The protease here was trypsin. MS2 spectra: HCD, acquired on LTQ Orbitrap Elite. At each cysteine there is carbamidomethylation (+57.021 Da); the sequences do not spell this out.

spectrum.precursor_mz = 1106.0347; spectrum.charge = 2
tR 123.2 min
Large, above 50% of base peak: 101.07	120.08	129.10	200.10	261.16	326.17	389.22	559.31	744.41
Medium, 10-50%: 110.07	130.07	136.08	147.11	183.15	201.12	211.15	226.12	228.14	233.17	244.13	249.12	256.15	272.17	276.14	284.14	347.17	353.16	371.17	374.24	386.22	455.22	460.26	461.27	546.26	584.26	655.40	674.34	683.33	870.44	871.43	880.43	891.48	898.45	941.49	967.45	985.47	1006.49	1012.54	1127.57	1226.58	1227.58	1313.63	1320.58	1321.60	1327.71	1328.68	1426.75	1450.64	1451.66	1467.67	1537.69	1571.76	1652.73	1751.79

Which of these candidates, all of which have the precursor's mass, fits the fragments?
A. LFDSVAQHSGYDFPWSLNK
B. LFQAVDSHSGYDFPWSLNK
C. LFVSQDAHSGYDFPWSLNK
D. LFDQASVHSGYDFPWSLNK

Best fit: B
How many b and y ions match? 13 for A, 20 for B, 13 for C and 13 for D.

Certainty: confident, 99%
Fragment assignments: 147.11 is y1, 374.24 is y3, 461.27 is y4, 744.41 is y6, 891.48 is y7, 1006.49 is y8, 1226.58 is y10, 1313.63 is y11, 1537.69 is y13, 1652.73 is y14, 1751.79 is y15, 261.16 is b2, 389.22 is b3, 460.26 is b4, 559.31 is b5, 674.34 is b6, 898.45 is b8, 985.47 is b9, 1320.58 is b12, 1467.67 is b13, 129.10 is y1-H2O, 244.13 is y2-NH3, 880.43 is b8-H2O, 967.45 is b9-H2O, 1450.64 is b13-NH3, 233.17 is a2, 200.10 is QA internal, 201.12 is SL internal, 228.14 is LN internal, 276.14 is FQ internal, 284.14 is PW internal, 347.17 is FQA internal, 353.16 is PWS-H2O internal, 371.17 is PWS internal, 101.07 is imm(Q), 110.07 is imm(H), 120.08 is imm(F), 136.08 is imm(Y), 1227.58 is y10 isotope, 1451.66 is b13-NH3 isotope